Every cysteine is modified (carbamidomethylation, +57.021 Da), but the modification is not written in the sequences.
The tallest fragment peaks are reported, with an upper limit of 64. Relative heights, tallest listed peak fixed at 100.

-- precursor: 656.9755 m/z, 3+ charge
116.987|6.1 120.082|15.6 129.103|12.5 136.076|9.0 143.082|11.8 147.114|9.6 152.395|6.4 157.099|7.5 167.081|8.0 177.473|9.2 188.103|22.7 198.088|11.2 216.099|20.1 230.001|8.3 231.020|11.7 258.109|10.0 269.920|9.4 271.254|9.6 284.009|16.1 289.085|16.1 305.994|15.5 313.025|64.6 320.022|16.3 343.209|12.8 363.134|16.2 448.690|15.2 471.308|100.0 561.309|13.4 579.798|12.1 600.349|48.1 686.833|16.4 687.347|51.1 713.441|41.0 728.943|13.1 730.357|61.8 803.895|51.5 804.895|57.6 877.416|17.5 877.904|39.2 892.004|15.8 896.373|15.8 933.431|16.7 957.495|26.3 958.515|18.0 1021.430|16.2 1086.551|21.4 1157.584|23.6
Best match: NTM(+15.99)FSSQAEDELEPARK
Chance of being right: 99%
Mods: oxidation on M3 | Elemental formula: C81H129N23O32S | Monoisotopic mass: 1967.8895 Da | Bond coverage: 11 of 16 | From protein: Protein MCM10 homolog (MCM10, Q7L590) | Protein positions: 701-717 | Order taken from the database: N1-T2, S6-Q7, D10-E11, P14-R16
Peak identities: 471.308 y4, 730.357 y13^2, 803.895 y14^2, 600.349 y5, 713.441 y6, 957.495 y8, 1157.584 y10, 188.103 a2, 1086.551 y9, 216.099 b2, 877.416 y15^2, 686.833 y12^2, 363.134 b3, 120.082 imm F, 129.103 y1-H2O, 198.088 b2-H2O, 147.114 y1

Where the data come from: The analysed material came from Homo sapiens. The proteins were cleaved with trypsin. These are HCD spectra.